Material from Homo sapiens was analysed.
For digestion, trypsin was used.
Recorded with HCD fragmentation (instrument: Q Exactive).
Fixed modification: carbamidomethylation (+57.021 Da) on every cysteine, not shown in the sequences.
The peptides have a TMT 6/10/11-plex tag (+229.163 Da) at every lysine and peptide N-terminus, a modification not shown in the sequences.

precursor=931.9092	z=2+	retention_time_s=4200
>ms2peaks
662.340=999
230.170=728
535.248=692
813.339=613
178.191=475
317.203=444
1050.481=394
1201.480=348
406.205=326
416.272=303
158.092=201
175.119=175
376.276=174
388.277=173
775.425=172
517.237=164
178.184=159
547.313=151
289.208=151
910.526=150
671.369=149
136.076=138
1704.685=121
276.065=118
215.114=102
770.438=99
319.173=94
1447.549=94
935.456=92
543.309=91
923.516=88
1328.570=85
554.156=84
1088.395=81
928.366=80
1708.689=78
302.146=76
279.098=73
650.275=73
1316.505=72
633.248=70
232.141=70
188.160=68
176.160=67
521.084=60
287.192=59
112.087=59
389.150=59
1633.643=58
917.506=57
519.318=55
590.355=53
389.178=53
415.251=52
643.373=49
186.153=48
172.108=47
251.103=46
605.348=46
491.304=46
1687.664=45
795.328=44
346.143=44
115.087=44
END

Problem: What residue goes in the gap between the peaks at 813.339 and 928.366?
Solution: A gap of 115.027 fits aspartate (D), residue mass 115.027.

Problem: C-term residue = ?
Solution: Residue: arginine (R).

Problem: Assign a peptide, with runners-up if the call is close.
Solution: {"SVMDICDYDESSGR": 0.99}

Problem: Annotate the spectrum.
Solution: 662.340 [b4], 230.170 [tag ion], 535.248 [y5], 813.339 [y7], 317.203 [b1], 1050.481 [b7], 1201.480 [y10], 406.205 [y4], 416.272 [b2], 158.092 [y1-NH3], 175.119 [y1], 388.277 [a2], 775.425 [b5], 517.237 [y5-H2O], 547.313 [b3], 289.208 [a1], 136.076 [immonium Y], 276.065 [internal CD], 215.114 [y2-NH3], 319.173 [y3], 1447.549 [y12], 935.456 [b6], 1328.570 [b9], 554.156 [internal CDYD], 1088.395 [y9], 928.366 [y8], 302.146 [y3-NH3], 279.098 [internal DY], 650.275 [y6], 1316.505 [y11], 633.248 [y6-NH3], 232.141 [y2], 112.087 [immonium R-NH3], 389.150 [internal DIC], 519.318 [a3], 389.178 [y4-NH3], 251.103 [internal DY-CO], 795.328 [y7-H2O], 346.143 [internal VMD]

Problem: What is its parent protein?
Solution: Dipeptidyl peptidase 4 (DPP4, P27487), residues 323 to 336.

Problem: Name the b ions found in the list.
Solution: b1, b2, b3, b4, b5, b6, b7 and b9.